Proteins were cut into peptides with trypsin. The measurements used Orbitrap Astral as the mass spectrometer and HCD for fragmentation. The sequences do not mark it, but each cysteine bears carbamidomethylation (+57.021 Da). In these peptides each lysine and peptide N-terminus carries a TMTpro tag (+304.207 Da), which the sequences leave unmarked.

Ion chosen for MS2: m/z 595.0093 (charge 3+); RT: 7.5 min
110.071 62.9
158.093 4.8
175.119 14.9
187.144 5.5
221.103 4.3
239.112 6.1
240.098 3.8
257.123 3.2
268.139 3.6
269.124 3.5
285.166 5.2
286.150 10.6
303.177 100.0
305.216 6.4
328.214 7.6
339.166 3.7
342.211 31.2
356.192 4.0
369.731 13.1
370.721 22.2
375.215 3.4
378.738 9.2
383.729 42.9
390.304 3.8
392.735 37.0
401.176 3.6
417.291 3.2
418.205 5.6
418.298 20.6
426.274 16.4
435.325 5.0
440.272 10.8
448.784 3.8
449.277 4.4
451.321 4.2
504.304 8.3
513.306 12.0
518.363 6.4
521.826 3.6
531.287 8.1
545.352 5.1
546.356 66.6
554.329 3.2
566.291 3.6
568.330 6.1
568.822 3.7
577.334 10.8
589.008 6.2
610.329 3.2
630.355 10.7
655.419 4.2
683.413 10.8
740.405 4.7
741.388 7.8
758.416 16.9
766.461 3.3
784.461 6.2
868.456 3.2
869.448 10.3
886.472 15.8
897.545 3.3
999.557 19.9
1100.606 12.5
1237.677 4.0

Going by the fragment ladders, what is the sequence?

At charge 3+, a precursor m/z of 595.0093 gives a neutral mass of 1782.006 Da.

y series read C-terminus first; origin at water plus a proton (19.018):
y1 175.119: +156.101 = R
y2 303.177: +128.058 = Q
y3 418.205: +115.028 = D
y4 531.287: +113.082 = L/I
y5 630.355: +99.068 = V
y6 758.416: +128.061 = Q
y7 886.472: +128.056 = Q
y8 999.557: +113.085 = L/I
y9 1100.606: +101.049 = T
Remainder from the last y ion to MH+: 682.41 = residues not identified by this step

b series from the N-terminal end, starting value H+ (1.007):
b1 418.298: +417.291 = L/I with the terminal +304.21
b2 546.356: +128.058 = Q
b3 683.413: +137.057 = H
b4 784.461: +101.048 = T
b5 897.545: +113.084 = L/I

For the matched peptide, LQHTLQQVLDQR, the calculated mass is 1782.007 Da. Telling L from I takes more than these masses.

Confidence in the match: firm, 99%
Fragment ions:
- y2, 303.18
- b2, 546.36
- imm H, 110.07
- b4-18^2+, 383.73
- b4^2+, 392.74
- b3^2+, 342.21
- b1, 418.30
- y8, 999.56
- y6, 758.42
- y7, 886.47
- y1, 175.12
- y9, 1100.61
- b6^2+, 513.31
- b5-18^2+, 440.27
- b7^2+, 577.33
- b3, 683.41
- y5, 630.36
- y2-17, 286.15
- y7-17, 869.45
- b6-18^2+, 504.30
- y4, 531.29
- y6-17, 741.39
- whole tag, 305.22
- a2, 518.36
- prec-18^3+, 589.01
- b4, 784.46
- int(HT), 239.11
- b7-18^2+, 568.33
- y3, 418.21
- y2-18, 285.17
- y1-17, 158.09
- y6-18, 740.41
- b5^2+, 449.28
- int(HT-18), 221.10
- a3, 655.42
- int(QQV), 356.19
- a1, 390.30
- b7-17^2+, 568.82
- y3-17, 401.18
- b5, 897.55
- y7-18, 868.46
- y10-18^2+, 610.33
- int(QQ), 257.12